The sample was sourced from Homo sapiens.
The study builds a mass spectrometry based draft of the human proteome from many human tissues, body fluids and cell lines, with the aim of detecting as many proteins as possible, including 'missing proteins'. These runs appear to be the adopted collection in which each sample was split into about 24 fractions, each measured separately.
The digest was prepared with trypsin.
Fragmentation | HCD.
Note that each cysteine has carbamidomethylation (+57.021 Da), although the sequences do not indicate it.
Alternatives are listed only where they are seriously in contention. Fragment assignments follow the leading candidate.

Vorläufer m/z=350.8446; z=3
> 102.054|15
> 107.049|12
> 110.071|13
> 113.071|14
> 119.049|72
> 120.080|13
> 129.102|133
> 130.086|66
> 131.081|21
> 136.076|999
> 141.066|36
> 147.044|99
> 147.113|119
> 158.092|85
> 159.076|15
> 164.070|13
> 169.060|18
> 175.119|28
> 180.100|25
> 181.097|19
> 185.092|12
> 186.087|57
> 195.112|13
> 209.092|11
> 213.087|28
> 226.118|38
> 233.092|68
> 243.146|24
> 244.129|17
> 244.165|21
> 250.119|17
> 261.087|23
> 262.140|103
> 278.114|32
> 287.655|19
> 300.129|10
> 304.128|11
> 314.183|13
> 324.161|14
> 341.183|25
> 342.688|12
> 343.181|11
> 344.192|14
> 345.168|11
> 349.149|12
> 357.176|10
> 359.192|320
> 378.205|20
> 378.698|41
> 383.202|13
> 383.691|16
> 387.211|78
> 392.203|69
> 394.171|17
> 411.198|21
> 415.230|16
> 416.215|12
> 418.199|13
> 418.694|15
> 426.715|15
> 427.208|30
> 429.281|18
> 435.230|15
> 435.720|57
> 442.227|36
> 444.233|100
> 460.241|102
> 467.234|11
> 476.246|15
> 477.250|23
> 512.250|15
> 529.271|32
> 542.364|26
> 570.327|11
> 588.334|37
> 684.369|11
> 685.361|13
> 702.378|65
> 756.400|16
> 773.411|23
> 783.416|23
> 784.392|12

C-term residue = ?
K = lysine.

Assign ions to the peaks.
y1 +K at 147.11, y2 +D at 262.14, y3 +P at 359.19, y3++ at 180.10, y4 +T at 460.24, y5 +K at 588.33, y6 +N at 702.38, y7 +A at 773.41, y7++ at 387.21, y8++ +N at 444.23, b2 +YN at 278.11, b3 +A at 349.15, y1-H2O at 129.10, y1-NH3 at 130.09, y2-H2O at 244.13, y3-H2O at 341.18, y4-H2O at 442.23, y5-H2O at 570.33, y6-H2O at 684.37, y6-H2O++ at 342.69, y6-NH3++ at 343.18, y7-H2O++ at 378.21, y7-NH3++ at 378.70, y8-H2O++ at 435.23, y8-NH3++ at 435.72, b2-NH3 at 261.09, a2 at 250.12, precursor-NH3+++ at 345.17, int. NA-CO at 158.09, int. PD-CO at 185.09, int. NA at 186.09, int. PD at 213.09, int. NK at 243.15, int. NAN at 300.13, int. ANK at 314.18, int. NKT at 344.19, int. ANKT at 415.23, immonium Y at 136.08

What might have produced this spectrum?
YNANKTPDK
How sure: 0.99

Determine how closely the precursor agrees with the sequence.
Compared with the calculated m/z (350.8453), the error amounts to -2.1 ppm.

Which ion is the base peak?
At m/z 136.076 the ion is immonium Y, which denotes the immonium ion of tyrosine.

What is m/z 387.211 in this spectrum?
What appears at m/z 387.211 is y7++, namely the last 7 residues (ANKTPDK), charge 2+.